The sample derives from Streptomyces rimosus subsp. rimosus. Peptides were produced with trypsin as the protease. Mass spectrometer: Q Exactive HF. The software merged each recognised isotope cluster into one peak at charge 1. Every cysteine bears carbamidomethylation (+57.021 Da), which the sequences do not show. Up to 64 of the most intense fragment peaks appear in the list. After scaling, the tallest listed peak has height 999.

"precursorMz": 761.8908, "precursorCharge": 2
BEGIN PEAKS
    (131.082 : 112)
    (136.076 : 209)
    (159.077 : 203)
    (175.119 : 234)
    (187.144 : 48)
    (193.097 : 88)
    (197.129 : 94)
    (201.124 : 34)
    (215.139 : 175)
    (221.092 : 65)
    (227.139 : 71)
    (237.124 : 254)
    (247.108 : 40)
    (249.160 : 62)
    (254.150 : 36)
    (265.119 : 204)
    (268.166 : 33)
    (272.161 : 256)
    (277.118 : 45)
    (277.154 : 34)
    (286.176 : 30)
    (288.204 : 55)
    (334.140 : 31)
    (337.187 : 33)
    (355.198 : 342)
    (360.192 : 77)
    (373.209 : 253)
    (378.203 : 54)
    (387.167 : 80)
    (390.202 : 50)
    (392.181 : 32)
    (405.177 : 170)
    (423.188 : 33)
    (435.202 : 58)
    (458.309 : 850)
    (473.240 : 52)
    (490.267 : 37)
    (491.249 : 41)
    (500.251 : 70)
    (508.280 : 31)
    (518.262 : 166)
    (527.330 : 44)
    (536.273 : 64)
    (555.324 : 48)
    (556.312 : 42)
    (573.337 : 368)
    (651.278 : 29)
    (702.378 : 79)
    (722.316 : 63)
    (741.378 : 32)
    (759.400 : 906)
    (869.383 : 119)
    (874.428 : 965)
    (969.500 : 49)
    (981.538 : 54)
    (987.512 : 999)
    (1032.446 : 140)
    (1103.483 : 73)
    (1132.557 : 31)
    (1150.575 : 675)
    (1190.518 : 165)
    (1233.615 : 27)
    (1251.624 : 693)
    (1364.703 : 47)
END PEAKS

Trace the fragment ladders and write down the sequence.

For the precursor at m/z 761.8908 in charge state 2+, the neutral mass is 1521.767 Da.

y series, read from the C-terminus, beginning at water plus a proton (19.018):
y1 175.119: +156.101 = R
y2 288.204: +113.085 = L/I
y4 458.309: +170.105 = a gap that may be A + V, or G + L/I (this step gives no order)
y5 573.337: +115.028 = possibly D
y6 702.378: +129.041 = E
y7 759.400: +57.022 = G
y8 874.428: +115.028 = D
y9 987.512: +113.084 = L/I
y10 1150.575: +163.063 = Y
y11 1251.624: +101.049 = T
y12 1364.703: +113.079 = L/I
Last y -> MH+ (whole peptide): 158.07 = a gap that may be A + S, or G + T (this step gives no order)

b ions: N-terminus first, starting mass one proton (1.007):
b2 159.077: +158.070 = a gap that may be A + S, or G + T (this step gives no order)
b3 272.161: +113.084 = L/I
b4 373.209: +101.048 = T
b5 536.273: +163.064 = Y

Together the steps give <gap 158.070>LTYLDGE<gap 115.028><gap 170.105>LR, with each open stretch written as its mass. Read L as L or I.

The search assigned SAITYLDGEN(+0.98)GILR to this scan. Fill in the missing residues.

158.070 = SA (calculated 158.069)
115.028 = N(+0.98) (calculated 115.027)
170.105 = GI (calculated 170.106)
Total: 1521.767 Da calculated, 1521.767 Da from the precursor.

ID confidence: 99%
Assigned peaks:
175.119,y1
288.204,y2
458.309,y4
573.337,y5
702.378,y6
759.400,y7
874.428,y8
987.512,y9
1150.575,y10
1251.624,y11
1364.703,y12
159.077,b2
272.161,b3
373.209,b4
536.273,b5
556.312,y5-NH3
969.500,y9-H2O
1132.557,y10-H2O
1233.615,y11-H2O
254.150,b3-H2O
355.198,b4-H2O
518.262,b5-H2O
131.082,a2
508.280,a5
187.144,int(IT-CO)
197.129,int(IT-H2O)
215.139,int(IT)
237.124,int(TY-CO)
247.108,int(TY-H2O)
249.160,int(YL-CO)
265.119,int(TY)
268.166,int(AIT-H2O)
277.154,int(YL)
286.176,int(AIT)
360.192,int(ITY-H2O)
378.203,int(ITY)
392.181,int(YLD)
136.076,imm(Y)